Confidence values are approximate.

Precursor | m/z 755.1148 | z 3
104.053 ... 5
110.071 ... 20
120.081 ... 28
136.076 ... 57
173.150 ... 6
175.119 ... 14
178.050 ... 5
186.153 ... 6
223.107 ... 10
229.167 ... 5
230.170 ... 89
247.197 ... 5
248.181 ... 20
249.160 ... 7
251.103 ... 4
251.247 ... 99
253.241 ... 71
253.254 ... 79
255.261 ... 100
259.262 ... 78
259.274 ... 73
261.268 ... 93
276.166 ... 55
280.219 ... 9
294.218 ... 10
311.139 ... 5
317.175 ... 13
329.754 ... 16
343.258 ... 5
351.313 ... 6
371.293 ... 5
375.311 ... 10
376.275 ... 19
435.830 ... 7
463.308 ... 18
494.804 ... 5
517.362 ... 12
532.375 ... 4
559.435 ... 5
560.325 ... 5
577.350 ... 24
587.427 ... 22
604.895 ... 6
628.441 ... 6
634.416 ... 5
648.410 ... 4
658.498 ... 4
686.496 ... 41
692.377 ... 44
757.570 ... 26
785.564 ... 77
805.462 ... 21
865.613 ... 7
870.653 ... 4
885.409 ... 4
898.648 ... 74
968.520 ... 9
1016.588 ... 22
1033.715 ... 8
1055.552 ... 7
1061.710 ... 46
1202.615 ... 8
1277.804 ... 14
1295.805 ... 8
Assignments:
376.275: y1
463.308: y2
577.350: y3
692.377: y4
805.462: y5
968.520: y6
1055.552: y7
1202.615: y8
587.427: b1
294.218: b1^2+
686.496: b2
785.564: b3
898.648: b4
1061.710: b5
604.895: b6^2+
1295.805: b7
648.410: b7^2+
560.325: y3-17
1277.804: b7-18
559.435: a1
658.498: a2
757.570: a3
870.653: a4
1033.715: a5
120.081: immonium F
136.076: immonium Y
230.170: whole tag
Call: [+229.1629]-K[+229.1629]VVLYFSYLDNSK[+229.1629]
How sure: high
Chemical formula: C99[13C]12H174N19[15N]3O27; Precursor mass error: -0.3 ppm; Explained intensity: 43%; Bonds covered: 12 of 12; Protein's organism: Mytilus galloprovincialis; Neutral mass: 2262.323 Da; Order not fixed by the main ion series: none

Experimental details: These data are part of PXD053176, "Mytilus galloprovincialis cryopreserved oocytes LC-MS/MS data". Organism: Mytilus galloprovincialis. The sample: material: oocytes; multiplexed conditions: seawater control, DMSO 1.5 M, ethylene glycol 1.5 M, each cryoprotectant with flash freezing or monitored slow freezing; fraction: 8. Proteins were subjected to digestion with trypsin. Measurements were performed with LTQ Orbitrap Elite as the instrument.